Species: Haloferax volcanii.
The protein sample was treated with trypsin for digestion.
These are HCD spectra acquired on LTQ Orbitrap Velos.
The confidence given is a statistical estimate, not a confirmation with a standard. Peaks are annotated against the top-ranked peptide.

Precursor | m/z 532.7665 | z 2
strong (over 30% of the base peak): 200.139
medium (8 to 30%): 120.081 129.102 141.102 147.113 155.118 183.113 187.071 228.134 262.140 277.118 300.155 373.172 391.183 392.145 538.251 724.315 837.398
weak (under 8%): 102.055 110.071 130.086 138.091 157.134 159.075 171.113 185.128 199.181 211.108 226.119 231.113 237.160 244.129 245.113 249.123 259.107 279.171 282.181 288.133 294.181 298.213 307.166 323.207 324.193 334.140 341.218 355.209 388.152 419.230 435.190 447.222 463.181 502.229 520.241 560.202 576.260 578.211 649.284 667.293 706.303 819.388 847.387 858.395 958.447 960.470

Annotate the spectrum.
147.113 -> y1 +K, 262.140 -> y2 +D, 391.183 -> y3 +E, 538.251 -> y4 +F, 667.293 -> y5 +E, 724.315 -> y6 +G, 837.398 -> y7 +L, 228.134 -> b2 +NL, 341.218 -> b3 +L, 129.102 -> y1-H2O, 130.086 -> y1-NH3, 244.129 -> y2-H2O, 245.113 -> y2-NH3, 373.172 -> y3-H2O, 520.241 -> y4-H2O, 649.284 -> y5-H2O, 706.303 -> y6-H2O, 819.388 -> y7-H2O, 211.108 -> b2-NH3, 323.207 -> b3-H2O, 324.193 -> b3-NH3, 200.139 -> a2, 159.075 -> GE-CO internal, 171.113 -> LG internal, 187.071 -> GE internal, 249.123 -> EF-CO internal, 259.107 -> EF-H2O internal, 277.118 -> EF internal, 300.155 -> LGE internal, 334.140 -> GEF internal, 392.145 -> FED internal, 447.222 -> LGEF internal, 463.181 -> GEFE internal, 102.055 -> immonium E, 120.081 -> immonium F

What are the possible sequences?
* NLLGEFEDK (confidence 99%)

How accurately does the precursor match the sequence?
The deviation from the calculated m/z of 532.7666 is -0.1 ppm.

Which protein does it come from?
Putative nickel-responsive regulator (nikR, A0A558G1C1), residues 38 to 46.

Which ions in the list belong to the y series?
y1, y2, y3, y4, y5, y6 and y7.